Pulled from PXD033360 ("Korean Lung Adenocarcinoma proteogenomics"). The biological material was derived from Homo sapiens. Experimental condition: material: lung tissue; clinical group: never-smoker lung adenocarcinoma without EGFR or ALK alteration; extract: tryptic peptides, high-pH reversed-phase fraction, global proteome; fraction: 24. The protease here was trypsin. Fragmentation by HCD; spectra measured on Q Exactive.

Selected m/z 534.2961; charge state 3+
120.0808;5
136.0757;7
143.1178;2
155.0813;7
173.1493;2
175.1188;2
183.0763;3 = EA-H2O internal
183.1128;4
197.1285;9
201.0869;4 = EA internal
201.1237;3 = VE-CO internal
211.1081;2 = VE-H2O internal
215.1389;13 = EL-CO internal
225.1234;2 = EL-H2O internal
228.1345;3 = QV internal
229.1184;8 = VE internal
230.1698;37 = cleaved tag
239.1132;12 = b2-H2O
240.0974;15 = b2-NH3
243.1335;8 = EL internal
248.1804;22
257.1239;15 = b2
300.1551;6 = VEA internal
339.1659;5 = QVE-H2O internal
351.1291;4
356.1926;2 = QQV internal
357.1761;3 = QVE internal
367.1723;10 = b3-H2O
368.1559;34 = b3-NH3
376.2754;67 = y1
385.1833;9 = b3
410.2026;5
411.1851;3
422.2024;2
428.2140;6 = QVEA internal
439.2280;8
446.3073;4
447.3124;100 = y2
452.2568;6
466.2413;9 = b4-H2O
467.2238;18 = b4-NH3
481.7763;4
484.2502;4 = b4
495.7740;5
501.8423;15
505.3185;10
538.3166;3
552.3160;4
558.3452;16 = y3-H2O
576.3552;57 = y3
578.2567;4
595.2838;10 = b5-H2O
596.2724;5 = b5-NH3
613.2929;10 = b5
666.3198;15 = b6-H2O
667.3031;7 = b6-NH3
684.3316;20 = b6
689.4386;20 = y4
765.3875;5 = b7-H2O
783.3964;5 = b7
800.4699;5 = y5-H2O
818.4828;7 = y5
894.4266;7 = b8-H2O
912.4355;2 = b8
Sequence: QQQVEAVELEAK(tmt), 0.99
Chemical formula: C66[13C]4H118N17[15N]O24
Mass error: -0.4 ppm
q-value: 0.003
Order not shown by the fragments: none